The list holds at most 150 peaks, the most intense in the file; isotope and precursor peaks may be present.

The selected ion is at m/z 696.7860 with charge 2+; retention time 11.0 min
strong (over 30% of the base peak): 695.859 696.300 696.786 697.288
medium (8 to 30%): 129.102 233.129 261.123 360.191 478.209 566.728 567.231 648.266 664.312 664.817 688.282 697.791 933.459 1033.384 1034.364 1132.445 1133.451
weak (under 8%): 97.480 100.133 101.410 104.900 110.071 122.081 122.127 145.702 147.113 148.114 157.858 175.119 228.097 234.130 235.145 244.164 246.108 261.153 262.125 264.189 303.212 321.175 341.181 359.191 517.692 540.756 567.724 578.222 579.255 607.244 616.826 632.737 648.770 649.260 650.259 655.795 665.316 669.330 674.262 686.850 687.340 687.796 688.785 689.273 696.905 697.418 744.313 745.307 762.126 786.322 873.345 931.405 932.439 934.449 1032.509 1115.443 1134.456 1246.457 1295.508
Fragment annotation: 147.113 (y1 +K), 261.153 (y2 +N), 478.209 (y4 +GC(cam)), 607.244 (y5 +E), 744.313 (y6 +H), 873.345 (y7 +E), 1033.384 (y8 +C(cam)), 1132.445 (y9 +V), 566.728 (y9 2+), 1295.508 (y10 +Y), 648.266 (y10 2+), 261.123 (b2 +PY), 360.191 (b3 +V), 649.260 (b5 +C(cam)E), 786.322 (b6 +H), 1246.457 (b10), 129.102 (y1-H2O), 1115.443 (y9-NH3), 233.129 (a2), 688.282 (p-NH3 2+), 696.786 (p 2+), 110.071 (imm. H), 148.114 (y1 13C), 234.130 (a2 13C), 262.125 (b2 13C), 567.231 (y9 2+ 13C), 648.770 (y10 2+ 13C), 650.259 (b5 13C), 688.785 (p-NH3 2+ 13C), 697.288 (p 2+ 13C), 697.791 (p 2+ 13C2), 1133.451 (y9 13C), 1134.456 (y9 13C2)
Proposed peptides:
- PYVC(cam)EHEGC(cam)NK (99%)
Mods: carbamidomethylation on C4 and carbamidomethylation on C9; Elemental formula: C57H85N17O20S2; Monoisotopic mass: 1391.5598 Da; Precursor mass error: -1.7 ppm; Cleavages seen: 9 of 10; Order not fixed by the main ion series: G8-C9

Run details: Sample: Homo sapiens. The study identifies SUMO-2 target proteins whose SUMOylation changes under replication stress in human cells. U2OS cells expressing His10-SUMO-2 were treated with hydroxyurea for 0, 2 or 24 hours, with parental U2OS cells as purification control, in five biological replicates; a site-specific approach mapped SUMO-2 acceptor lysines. Recorded for this sample: strain: U2OS; treatment: hydroxyurea; time: 2 h; extract: His10-SUMO-2 conjugate purification (denaturing). The digest was prepared with trypsin. Fragment ions were generated by HCD.